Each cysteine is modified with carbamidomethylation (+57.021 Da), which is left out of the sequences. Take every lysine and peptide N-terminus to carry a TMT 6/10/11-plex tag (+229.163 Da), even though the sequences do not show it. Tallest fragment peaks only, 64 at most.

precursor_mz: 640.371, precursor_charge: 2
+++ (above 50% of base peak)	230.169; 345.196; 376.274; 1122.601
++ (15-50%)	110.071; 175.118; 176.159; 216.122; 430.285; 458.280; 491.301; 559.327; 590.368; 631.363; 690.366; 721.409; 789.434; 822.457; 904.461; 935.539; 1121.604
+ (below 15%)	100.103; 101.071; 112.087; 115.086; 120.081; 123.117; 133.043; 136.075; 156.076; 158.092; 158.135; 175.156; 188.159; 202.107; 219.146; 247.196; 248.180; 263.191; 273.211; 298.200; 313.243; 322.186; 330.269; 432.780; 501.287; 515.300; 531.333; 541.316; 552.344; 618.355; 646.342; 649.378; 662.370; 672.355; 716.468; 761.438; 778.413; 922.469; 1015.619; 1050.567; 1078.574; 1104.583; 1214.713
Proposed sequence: DLTMVDK, 0.99
Mods: only the fixed ones
Monoisotopic mass: 1278.7259 Da
Organism: Nematostella vectensis
Explained peaks:
mz,ion
376.274,y1
491.301,y2
590.368,y3
721.409,y4
822.457,y5
935.539,y6
345.196,b1
458.280,b2
559.327,b3
690.366,b4
789.434,b5
904.461,b6
541.316,b3-H2O
672.355,b4-H2O
430.285,a2
531.333,a3
662.370,a4
761.438,a5
631.363,p-H2O^2
230.169,whole tag

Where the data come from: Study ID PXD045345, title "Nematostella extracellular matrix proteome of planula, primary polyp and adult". Sample: Nematostella vectensis. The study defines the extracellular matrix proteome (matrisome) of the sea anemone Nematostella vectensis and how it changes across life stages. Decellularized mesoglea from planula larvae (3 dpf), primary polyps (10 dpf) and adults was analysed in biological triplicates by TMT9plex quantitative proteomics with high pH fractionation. Digestion protease: trypsin. Acquisition was done on Q Exactive.